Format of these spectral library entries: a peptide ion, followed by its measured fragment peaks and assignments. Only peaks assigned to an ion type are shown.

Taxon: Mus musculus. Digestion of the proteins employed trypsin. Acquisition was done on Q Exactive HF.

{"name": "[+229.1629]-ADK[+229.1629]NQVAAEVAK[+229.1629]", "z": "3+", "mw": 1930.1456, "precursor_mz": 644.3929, "peak_mz": [230.170, 301.207, 376.276, 416.234, 430.287, 447.313, 508.301, 546.381, 557.835, 628.872, 693.393, 817.497], "y": [100, 7, 39, 8, 5, 10, 16, 5, 6, 5, 5, 8], "assignment": ["tag ion", "b1", "y1", "b2", "y2-17", "y2", "b5(2+)", "y3", "b6(2+)", "b8(2+)", "b9(2+)", "y6"]}
Confidence: 0.90